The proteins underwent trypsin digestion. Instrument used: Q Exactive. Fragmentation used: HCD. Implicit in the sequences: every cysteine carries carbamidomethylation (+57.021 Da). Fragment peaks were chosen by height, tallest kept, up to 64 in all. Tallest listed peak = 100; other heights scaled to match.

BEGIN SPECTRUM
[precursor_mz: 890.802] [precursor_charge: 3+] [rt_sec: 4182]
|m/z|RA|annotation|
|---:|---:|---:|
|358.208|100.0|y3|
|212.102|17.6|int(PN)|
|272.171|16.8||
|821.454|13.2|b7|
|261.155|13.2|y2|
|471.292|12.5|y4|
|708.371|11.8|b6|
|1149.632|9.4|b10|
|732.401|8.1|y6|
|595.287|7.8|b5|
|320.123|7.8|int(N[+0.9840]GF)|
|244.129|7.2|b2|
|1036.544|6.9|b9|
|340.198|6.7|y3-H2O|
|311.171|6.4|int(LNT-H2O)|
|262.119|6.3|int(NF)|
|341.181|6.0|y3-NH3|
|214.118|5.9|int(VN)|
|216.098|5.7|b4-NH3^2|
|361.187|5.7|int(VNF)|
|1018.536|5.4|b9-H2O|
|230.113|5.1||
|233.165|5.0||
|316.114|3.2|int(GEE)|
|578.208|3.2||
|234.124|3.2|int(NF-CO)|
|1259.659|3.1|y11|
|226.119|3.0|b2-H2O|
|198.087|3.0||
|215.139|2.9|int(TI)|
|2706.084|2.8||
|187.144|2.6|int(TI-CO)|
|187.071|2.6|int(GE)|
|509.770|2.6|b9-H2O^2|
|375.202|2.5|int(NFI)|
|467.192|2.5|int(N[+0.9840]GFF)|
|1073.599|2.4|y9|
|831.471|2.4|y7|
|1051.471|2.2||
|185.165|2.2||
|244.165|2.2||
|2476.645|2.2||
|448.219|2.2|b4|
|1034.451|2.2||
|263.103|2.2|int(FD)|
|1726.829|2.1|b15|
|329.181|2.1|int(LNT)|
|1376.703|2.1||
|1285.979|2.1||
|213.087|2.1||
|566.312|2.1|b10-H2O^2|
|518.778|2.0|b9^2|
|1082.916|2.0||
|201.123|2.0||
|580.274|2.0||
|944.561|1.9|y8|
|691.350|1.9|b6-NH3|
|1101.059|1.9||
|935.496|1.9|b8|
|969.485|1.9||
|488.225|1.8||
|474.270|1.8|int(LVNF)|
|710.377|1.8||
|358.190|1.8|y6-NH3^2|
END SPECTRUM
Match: KN[+0.9840]GFFLLNTIFDGEELVNFIPNK
Chance of being right: 95%
Formula: C126H188N28O36
Explained intensity: 83%
Bond coverage: 16 of 22
Measured neutral mass: 2669.384 Da